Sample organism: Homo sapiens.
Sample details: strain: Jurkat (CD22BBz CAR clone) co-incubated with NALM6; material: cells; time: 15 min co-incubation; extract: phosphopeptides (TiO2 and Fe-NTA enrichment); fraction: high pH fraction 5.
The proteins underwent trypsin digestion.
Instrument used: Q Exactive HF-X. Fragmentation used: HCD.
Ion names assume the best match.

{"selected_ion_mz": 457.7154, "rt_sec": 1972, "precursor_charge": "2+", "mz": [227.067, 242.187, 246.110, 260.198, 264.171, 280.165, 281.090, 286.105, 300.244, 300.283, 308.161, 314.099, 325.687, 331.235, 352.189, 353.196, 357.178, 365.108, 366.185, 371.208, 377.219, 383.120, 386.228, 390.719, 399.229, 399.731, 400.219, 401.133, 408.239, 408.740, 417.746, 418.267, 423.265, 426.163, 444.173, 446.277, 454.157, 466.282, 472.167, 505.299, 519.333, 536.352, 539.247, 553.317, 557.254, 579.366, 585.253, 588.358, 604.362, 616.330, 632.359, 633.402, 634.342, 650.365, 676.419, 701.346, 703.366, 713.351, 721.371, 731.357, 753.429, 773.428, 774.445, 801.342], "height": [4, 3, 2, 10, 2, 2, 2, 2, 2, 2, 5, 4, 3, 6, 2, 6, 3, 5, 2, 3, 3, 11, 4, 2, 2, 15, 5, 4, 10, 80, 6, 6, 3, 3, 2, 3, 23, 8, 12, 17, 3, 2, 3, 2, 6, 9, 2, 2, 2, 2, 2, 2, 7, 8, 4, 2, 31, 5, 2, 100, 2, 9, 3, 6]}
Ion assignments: 260.198 y2; 331.235 y3; 418.267 y4; 505.299 y5; 634.342 y6; 801.342 y7; 281.090 b2; 242.187 y2-H2O; 616.330 y6-H2O; 703.366 y7-H3PO4; 352.189 y7-H3PO4++; 557.254 b6-H3PO4
Best hit: LS[Phospho]ESSALK, 99%
PTMs: phosphorylation on S2
Calculated monoisotopic mass: 913.4158 Da
Precursor error: +0.5 ppm
From protein: ATPase WRNIP1 (WRNIP1, Q96S55)
Position in protein: 74-81
Species: Homo sapiens
Order taken from the database: L7-K8